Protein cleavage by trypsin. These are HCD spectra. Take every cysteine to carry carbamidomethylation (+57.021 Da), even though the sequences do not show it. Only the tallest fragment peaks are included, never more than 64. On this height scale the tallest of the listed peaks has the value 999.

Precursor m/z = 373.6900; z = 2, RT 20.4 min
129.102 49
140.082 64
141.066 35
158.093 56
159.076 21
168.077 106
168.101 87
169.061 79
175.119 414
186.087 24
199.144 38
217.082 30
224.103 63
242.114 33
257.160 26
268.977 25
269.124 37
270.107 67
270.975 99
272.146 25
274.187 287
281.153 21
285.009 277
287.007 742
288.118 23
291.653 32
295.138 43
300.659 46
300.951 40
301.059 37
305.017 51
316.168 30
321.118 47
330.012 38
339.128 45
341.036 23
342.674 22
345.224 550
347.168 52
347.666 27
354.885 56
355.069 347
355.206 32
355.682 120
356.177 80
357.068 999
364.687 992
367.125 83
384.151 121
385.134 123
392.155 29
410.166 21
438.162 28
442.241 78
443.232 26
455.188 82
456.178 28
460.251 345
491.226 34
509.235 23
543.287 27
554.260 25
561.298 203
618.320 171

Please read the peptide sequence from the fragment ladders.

Precursor: m/z 373.6900; charge: 2+; neutral mass: 745.365 Da.

y series, C-terminal end first, starting from the mass of water plus a proton (19.018):
y1 175.119: +156.101 = R
y2 274.187: +99.068 = V
y3 345.224: +71.037 = A
y4 460.251: +115.027 = D
y5 561.298: +101.047 = T
y6 618.320: +57.022 = G
From: last y ion; to: whole peptide (MH+); difference: 128.05 = Q

The spectrum matches QGTDAVR, whose calculated mass is 745.372 Da.

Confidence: very likely
Ion assignments:
* 141.066 = int(GT-H2O)
* 158.093 = a2
* 159.076 = int(GT)
* 168.077 = b2-H2O
* 169.061 = b2-NH3
* 175.119 = y1
* 186.087 = b2
* 217.082 = int(TD)
* 257.160 = y2-NH3
* 269.124 = b3-H2O
* 270.107 = b3-NH3
* 272.146 = y5-H2O(2+)
* 274.187 = y2
* 281.153 = y5(2+)
* 288.118 = int(TDA)
* 300.659 = y6-H2O(2+)
* 345.224 = y3
* 364.687 = precursor-H2O(2+)
* 384.151 = b4-H2O
* 385.134 = b4-NH3
* 442.241 = y4-H2O
* 455.188 = b5-H2O
* 460.251 = y4
* 543.287 = y5-H2O
* 554.260 = b6-H2O
* 561.298 = y5
* 618.320 = y6